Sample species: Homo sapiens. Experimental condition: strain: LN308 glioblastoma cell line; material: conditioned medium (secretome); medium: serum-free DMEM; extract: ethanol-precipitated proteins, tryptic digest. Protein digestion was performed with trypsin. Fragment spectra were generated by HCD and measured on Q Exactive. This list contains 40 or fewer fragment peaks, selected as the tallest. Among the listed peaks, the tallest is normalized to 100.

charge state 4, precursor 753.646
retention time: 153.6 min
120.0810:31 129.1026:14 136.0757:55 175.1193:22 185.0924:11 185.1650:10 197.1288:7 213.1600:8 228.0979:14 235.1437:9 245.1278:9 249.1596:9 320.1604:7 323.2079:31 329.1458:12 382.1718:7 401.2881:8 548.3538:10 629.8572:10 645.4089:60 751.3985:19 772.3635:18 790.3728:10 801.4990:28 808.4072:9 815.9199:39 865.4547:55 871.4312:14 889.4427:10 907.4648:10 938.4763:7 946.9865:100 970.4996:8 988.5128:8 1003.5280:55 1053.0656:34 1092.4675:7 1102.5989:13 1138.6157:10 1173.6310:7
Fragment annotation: 175.12 [y1], 401.29 [y3], 548.35 [y4], 645.41 [y5], 323.21 [y5++], 801.50 [y7], 1102.60 [y9], 629.86 [y10++], 751.40 [y12++], 815.92 [y13++], 865.45 [y14++], 946.99 [y15++], 1003.53 [y16++], 1053.07 [y17++], 1173.63 [y20++], 938.48 [y15-NH3++], 228.10 [b3-H2O], 329.15 [b4-H2O], 790.37 [b9-H2O], 889.44 [b10-H2O], 988.51 [b11-H2O], 185.17 [int VL-CO], 197.13 [int VP], 213.16 [int VL], 245.13 [int PF], 320.16 [int ATF], 120.08 [immonium F], 136.08 [immonium Y]
Proposed peptide: GSTTATFAAVVLYVENERWDGVPFILR 99%
Modified residues: none
Calculated mass: 3010.5553 Da
Intensity explained: 85%
Backbone bonds with an ion: 14 of 26
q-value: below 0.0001
From protein: Glucose-6-phosphate 1-dehydrogenase (G6PD, P11413)
Observed mass: 3010.555 Da